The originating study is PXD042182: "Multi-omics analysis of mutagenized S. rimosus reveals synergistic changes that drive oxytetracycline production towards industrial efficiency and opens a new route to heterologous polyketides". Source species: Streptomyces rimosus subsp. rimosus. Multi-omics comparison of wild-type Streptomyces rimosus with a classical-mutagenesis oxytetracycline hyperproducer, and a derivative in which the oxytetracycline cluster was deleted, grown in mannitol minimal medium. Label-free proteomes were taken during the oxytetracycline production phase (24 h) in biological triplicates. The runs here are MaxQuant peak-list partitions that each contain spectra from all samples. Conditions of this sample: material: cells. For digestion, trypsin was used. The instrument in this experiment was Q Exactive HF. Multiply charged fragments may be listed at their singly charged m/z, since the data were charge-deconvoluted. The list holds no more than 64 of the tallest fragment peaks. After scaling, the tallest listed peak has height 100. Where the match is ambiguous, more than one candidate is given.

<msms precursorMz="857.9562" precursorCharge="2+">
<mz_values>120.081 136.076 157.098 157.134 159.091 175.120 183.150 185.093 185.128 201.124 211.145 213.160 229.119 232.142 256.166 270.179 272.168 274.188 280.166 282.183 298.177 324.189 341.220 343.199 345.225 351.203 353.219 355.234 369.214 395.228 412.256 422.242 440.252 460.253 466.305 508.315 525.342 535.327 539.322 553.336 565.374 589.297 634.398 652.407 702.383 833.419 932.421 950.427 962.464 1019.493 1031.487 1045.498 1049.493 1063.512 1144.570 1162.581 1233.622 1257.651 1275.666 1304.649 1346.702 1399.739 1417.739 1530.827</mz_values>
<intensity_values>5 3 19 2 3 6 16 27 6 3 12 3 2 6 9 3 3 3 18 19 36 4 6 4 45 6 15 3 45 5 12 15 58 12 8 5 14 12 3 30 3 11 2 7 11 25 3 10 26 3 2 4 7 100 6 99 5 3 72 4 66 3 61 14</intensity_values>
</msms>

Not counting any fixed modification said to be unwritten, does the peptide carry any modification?
None to report.

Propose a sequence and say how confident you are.
* SPIAALVTEMLEDGRI 99%

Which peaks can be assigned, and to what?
{"1063.512": "y9", "1162.581": "y10", "1275.666": "y11", "1346.702": "y12", "1417.739": "y13", "440.252": "b5", "369.214": "b4", "345.225": "y3", "298.177": "b3", "553.336": "b6", "185.093": "b2", "962.464": "y8", "833.419": "y7", "157.098": "a2", "282.183": "internal PIA", "280.166": "b3-H2O", "183.150": "internal PI-CO", "422.242": "b5-H2O", "353.219": "internal PIAA", "1530.827": "y14", "525.342": "a6", "412.256": "a5", "211.145": "internal PI", "460.253": "y4", "535.327": "b6-H2O", "589.297": "y5", "702.383": "y6", "256.166": "internal IAA", "466.305": "internal PIAAL", "652.407": "b7", "351.203": "b4-H2O", "341.220": "a4", "1144.570": "y10-H2O", "185.128": "internal IA", "1045.498": "y9-H2O", "270.179": "a3", "565.374": "internal PIAALV", "213.160": "internal LV", "201.124": "internal VT", "1399.739": "y13-H2O", "1257.651": "y11-H2O", "355.234": "internal AALV", "157.134": "internal IA-CO", "634.398": "b7-H2O"}

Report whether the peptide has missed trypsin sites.
The chain stayed uncut after R15, which makes 1.

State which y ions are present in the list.
y3, y4, y5, y6, y7, y8, y9, y10, y11, y12, y13 and y14.

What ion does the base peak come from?
m/z 1063.512: y9, the last 9 residues (TEMLEDGRI), charge 1+.

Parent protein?
PhoH-like protein (ybeZ1, A0ABY3Z0P5), residues 425 to 440.